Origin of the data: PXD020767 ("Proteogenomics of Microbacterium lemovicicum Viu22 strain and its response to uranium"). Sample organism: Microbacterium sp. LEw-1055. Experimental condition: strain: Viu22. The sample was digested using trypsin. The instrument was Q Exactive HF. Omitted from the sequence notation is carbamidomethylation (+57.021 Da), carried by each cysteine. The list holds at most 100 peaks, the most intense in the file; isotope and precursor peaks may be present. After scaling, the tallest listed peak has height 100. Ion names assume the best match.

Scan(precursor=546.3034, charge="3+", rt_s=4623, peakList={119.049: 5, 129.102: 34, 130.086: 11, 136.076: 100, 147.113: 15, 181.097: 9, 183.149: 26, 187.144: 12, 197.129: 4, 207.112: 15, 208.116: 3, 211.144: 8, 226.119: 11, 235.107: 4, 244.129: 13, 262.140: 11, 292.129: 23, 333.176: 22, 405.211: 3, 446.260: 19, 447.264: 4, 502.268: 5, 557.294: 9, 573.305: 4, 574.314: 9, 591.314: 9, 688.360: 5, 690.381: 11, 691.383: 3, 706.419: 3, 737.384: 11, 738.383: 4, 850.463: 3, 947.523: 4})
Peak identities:
* 147.113 = y(1)
* 262.140 = y(2)
* 333.176 = y(3)
* 446.260 = y(4)
* 574.314 = y(5)
* 737.384 = y(6)
* 850.463 = y(7)
* 947.523 = y(8)
* 235.107 = b(2)
* 591.314 = b(5)
* 690.381 = b(6)
* 129.102 = y(1)-H2O
* 130.086 = y(1)-NH3
* 244.129 = y(2)-H2O
* 557.294 = y(5)-NH3
* 573.305 = b(5)-H2O
* 207.112 = a(2)
* 183.149 = int. PI-CO
* 197.129 = int. VP
* 211.144 = int. PI
* 292.129 = int. YQ
* 405.211 = int. IYQ
* 502.268 = int. PIYQ
* 136.076 = imm. Y
* 208.116 = a(2)+i
* 447.264 = y(4)+i
* 691.383 = b(6)+i
* 738.383 = y(6)+i
Rank 1: AYDKLVPIYQIADK
Confidence in the match: almost certain, 99%
Alternative assignments: none
Mods: none; Molecular formula: C77H121N17O22; Error: +0.7 ppm; Bond coverage: 10 of 13; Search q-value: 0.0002; Order taken from the database: A1-Y2, D3-L5